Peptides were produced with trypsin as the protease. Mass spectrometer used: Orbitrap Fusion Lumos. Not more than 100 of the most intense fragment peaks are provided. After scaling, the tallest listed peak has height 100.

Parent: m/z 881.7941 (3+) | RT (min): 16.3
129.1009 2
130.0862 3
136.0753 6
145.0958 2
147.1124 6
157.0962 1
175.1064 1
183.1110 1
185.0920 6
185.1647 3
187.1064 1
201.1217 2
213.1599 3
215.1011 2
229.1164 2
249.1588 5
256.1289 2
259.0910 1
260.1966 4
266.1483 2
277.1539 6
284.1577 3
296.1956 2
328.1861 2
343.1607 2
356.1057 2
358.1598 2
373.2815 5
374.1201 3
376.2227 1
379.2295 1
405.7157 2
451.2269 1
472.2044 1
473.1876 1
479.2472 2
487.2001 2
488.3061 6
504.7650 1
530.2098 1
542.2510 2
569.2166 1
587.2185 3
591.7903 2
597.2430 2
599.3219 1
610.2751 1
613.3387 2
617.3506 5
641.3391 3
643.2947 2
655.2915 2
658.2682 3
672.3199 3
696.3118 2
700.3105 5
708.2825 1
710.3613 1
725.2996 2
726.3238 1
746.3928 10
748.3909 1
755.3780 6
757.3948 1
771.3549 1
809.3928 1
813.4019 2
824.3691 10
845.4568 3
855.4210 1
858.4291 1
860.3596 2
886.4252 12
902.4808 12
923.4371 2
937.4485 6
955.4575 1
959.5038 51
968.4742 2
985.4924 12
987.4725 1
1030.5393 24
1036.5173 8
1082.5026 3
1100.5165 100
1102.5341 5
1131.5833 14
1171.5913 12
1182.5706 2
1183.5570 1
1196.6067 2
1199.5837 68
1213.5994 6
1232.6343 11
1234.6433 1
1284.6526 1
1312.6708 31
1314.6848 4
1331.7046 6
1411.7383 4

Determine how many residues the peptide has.
Number of residues: 24.

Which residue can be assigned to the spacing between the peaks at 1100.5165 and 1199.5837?
The gap amounts to 99.0672; the matching residue is valine (V) at residue mass 99.0684.

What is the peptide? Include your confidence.
YLVQHNMVDVLVTTAGGVEEDLIK - confident

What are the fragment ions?
  129.1009 y1-18
  130.0862 y1-17
  136.0753 immonium Y
  147.1124 y1
  157.0962 int. GV
  183.1110 int. VT-18
  185.1647 int. LV-28
  187.1064 int. VD-28
  201.1217 int. VT
  213.1599 int. LV
  215.1011 int. VD
  229.1164 int. VE
  249.1588 a2
  259.0910 int. EE
  260.1966 y2
  277.1539 b2
  328.1861 int. DVL
  343.1607 int. GGVE
  356.1057 int. EED-18
  358.1598 int. VEE
  373.2815 y3
  374.1201 int. EED
  376.2227 b3
  473.1876 int. VEED
  487.2001 int. EEDL
  488.3061 y4
  542.2510 b9-17^2
  617.3506 y5
  641.3391 b5
  746.3928 y6
  755.3780 b6
  845.4568 y7
  858.4291 a7
  886.4252 b7
  902.4808 y8
  959.5038 y9
  985.4924 b8
  1030.5393 y10
  1082.5026 b9-18
  1100.5165 b9
  1131.5833 y11
  1171.5913 a10
  1199.5837 b10
  1232.6343 y12
  1312.6708 b11
  1314.6848 y13-17
  1331.7046 y13
  1411.7383 b12

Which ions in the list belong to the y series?
y1, y2, y3, y4, y5, y6, y7, y8, y9, y10, y11, y12 and y13.

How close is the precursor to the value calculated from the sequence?
theoretical_mz=881.7948; error=-0.8 ppm.

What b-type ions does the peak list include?
b2, b3, b5, b6, b7, b8, b9, b10, b11 and b12.

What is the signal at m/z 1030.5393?
m/z 1030.5393 is assigned as y10, that is, the last 10 residues (AGGVEEDLIK), charge 1+.